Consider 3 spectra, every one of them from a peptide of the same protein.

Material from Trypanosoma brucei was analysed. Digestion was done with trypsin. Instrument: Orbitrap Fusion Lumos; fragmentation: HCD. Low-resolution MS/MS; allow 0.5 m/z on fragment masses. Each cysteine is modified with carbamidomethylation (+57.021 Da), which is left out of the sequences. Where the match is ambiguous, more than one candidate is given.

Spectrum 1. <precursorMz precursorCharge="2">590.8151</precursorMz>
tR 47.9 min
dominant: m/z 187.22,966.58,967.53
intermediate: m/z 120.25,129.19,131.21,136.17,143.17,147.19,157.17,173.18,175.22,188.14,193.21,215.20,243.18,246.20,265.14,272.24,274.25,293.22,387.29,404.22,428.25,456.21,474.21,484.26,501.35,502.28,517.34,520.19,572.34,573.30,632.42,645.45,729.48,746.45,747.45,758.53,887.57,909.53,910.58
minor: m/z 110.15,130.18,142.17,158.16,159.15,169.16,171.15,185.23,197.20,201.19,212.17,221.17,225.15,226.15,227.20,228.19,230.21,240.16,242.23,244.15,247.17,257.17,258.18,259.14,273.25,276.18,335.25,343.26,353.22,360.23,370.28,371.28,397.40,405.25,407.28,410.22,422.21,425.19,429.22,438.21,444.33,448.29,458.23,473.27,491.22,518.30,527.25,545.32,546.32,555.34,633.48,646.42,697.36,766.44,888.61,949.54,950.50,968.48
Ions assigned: 187.22 a2+, 966.58 y8+, 967.53 y8+ iso1, 136.17 immonium Y, 746.45 y6+, 215.20 b2+, 175.22 y1+, 909.53 y7+, 501.35 y4+, 632.42 y5+, 272.24 b3+, 747.45 y6+ iso1, 387.29 y3+, 274.25 y2+, 910.58 y7+ iso1, 157.17 y1-H2O+, 197.20 b2-H2O+, 949.54 y8-NH3+, 633.48 y5+ iso1, 950.50 y8-NH3+ iso1, 407.28 a4+, 370.28 y3-NH3+
Call: TLGYNMNLVR
ID confidence: very high, 99%

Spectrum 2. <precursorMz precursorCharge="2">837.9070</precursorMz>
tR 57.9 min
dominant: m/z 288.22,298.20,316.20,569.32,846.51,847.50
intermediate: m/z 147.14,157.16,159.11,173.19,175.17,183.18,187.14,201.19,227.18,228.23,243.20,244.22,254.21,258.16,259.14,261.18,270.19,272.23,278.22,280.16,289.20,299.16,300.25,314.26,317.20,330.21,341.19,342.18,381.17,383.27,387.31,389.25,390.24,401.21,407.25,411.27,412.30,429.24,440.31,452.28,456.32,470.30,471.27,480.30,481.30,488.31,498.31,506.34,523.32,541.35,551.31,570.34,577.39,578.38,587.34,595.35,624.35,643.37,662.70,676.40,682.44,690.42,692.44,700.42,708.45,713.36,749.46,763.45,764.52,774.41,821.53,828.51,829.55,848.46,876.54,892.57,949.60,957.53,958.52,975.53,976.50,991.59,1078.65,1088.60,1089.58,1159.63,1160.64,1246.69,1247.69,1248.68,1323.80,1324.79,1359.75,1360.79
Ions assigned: 846.51 y8+, 316.20 b2+, 847.50 y8+ iso1, 288.22 a2+, 298.20 b2-H2O+, 569.32 b5-H2O+, 1246.69 y12+, 577.39 y5+, 975.53 y9+, 1247.69 y12+ iso1, 1088.60 y10+, 159.11 immonium W, 407.25 y3+, 957.53 y9-H2O+, 700.42 b6+, 411.27 b3-H2O+, 401.21 a3+, 389.25 y3-H2O+, 506.34 y4+, 261.18 y2-NH3+, 1089.58 y10+ iso1, 498.31 b4-H2O+, 976.50 y9+ iso1, 1159.63 y11+, 147.14 y1+, 570.34 b5-H2O+ iso1, 278.22 y2+, 429.24 b3+, 1160.64 y11+ iso1, 1359.75 y13+, 578.38 y5+ iso1, 828.51 y8-H2O+, 587.34 b5+, 749.46 y7+, 692.44 y6+, 682.44 b6-H2O+, 1360.79 y13+ iso1
Call: EWISALEPGDAVEMK
ID confidence: very high, 99%

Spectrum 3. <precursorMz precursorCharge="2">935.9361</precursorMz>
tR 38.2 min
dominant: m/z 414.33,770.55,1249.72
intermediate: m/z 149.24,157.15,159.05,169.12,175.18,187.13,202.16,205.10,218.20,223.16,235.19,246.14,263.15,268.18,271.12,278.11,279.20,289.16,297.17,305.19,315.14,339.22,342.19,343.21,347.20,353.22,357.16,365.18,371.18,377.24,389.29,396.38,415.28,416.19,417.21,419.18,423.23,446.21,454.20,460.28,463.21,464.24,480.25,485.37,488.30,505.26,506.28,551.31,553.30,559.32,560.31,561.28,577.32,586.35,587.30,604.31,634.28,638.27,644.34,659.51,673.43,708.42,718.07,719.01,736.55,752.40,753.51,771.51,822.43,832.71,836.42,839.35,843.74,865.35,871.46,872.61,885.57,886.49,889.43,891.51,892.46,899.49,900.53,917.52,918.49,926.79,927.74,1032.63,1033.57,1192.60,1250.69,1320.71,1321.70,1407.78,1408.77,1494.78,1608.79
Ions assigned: 770.55 y8+, 414.33 y4+, 1249.72 y12+, 235.19 a2+, 771.51 y8+ iso1, 263.15 b2+, 885.57 y9+, 1320.71 y13+, 1250.69 y12+ iso1, 1032.63 y10+, 485.37 y5+, 218.20 y2+, 377.24 b3+, 1407.78 y14+, 1494.78 y15+, 1321.70 y13+ iso1, 586.35 y6+, 1192.60 y11+, 415.28 y4+ iso1, 673.43 y7+, 1408.77 y14+ iso1, 551.31 b5+, 822.43 b8-NH3+, 604.31 b6-H2O+, 396.38 y4-H2O+, 1608.79 y16+, 839.35 b8+, 446.21 b4-H2O+, 1033.57 y10+ iso1
Call: VYNSSAGCFDPSTAPVAK
ID confidence: very high, 99%

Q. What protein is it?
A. fumarate reductase (NADH) (Tb05.28F8.460, Q57W38).

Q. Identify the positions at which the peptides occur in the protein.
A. VYNSSAGCFDPSTAPVAK (122-139), EWISALEPGDAVEMK (964-978), TLGYNMNLVR (1120-1129).

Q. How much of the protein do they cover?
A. The protein has 1142 residues and they cover 43 of them (4%).